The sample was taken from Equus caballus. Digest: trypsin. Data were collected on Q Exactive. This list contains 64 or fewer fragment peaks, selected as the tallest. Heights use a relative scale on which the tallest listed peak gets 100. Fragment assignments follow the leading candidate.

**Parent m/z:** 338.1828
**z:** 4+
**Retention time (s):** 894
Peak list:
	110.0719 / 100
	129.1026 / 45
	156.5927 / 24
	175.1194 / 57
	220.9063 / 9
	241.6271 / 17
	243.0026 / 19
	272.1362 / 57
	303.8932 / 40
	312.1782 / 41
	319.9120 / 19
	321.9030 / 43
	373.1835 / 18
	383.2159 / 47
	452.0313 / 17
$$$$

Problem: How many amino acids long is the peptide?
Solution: The peptide has 11 residues.

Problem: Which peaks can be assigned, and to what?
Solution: immonium H (110.07); y2++ (156.59); y1 (175.12); b2 (272.14); y2 (312.18); b3 (373.18); y3 (383.22)

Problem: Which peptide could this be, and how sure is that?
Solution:
1) RDTHKSEIAHR, almost certain, 99%

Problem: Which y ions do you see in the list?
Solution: y1, y2 and y3.

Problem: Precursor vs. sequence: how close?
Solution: Error +4.5 ppm vs. calculated m/z 338.1813.